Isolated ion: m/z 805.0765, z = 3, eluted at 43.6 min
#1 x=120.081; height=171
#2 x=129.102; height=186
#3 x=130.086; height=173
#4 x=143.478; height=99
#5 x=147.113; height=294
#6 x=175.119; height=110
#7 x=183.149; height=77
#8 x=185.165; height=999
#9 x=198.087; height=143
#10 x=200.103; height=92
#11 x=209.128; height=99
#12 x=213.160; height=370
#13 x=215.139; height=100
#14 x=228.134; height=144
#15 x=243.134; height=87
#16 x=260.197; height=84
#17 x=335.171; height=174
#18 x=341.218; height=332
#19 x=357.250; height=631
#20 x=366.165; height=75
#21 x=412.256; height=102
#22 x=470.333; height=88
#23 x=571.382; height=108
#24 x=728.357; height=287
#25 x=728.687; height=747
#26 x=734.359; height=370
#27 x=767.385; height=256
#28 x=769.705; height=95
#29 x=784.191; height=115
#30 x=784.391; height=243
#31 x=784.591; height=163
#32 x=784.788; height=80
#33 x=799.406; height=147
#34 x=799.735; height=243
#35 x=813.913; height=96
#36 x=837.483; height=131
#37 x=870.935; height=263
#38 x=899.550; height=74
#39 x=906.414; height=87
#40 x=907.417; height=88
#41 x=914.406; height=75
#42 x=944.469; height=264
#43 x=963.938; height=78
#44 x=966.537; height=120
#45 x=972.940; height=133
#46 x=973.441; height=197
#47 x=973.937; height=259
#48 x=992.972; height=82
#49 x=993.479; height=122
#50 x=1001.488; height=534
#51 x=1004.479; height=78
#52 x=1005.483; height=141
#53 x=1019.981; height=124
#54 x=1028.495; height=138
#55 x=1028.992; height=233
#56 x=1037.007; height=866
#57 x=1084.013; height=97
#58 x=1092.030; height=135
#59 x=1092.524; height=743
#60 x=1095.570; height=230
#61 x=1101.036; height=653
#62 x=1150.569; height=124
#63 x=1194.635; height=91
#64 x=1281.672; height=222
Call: IVQANFNC(+57.02)K(+57.02)SVEEHETLPLK (likely)
Neutral mass: 2412.208 Da
Fragment assignments: 185.165 is a_2, 1037.007 is y_17^2, 1092.524 is y_18-NH3^2, 1101.036 is y_18^2, 357.250 is y_3, 1001.488 is y_16^2, 213.160 is b_2, 734.359 is y_18^3, 341.218 is b_3, 147.113 is y_1, 944.469 is y_15^2, 870.935 is y_14^2, 767.385 is y_19^3, 799.735 is prec-NH3^3 iso1, 1028.992 is b_17^2, 1095.570 is y_9, 1281.672 is y_11, 129.102 is y_1-H2O, 130.086 is y_1-NH3, 120.081 is F immonium, 799.406 is prec-NH3^3, 228.134 is int VQ, 1028.495 is y_17-NH3^2, 1092.030 is y_18-H2O^2, 837.483 is y_7, 1019.981 is b_17-H2O^2, 1150.569 is y_19^2, 993.479 is y_16-NH3^2 iso1, 571.382 is y_5, 412.256 is b_4, 215.139 is int TL, 813.913 is y_13^2, 200.103 is int QA, 1194.635 is y_10, 470.333 is y_4, 260.197 is y_2, 992.972 is y_16-NH3^2, 963.938 is b_16-NH3^2

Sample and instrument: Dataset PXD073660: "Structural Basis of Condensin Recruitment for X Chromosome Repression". Species sampled: Caenorhabditis elegans. Recorded for this sample: treatment: BS3 cross-linking; dose: 0.5 mM BS3; extract: in-gel trypsin digest of cross-linked bands. Digested with trypsin. Mass spectrometer: Orbitrap Ascend.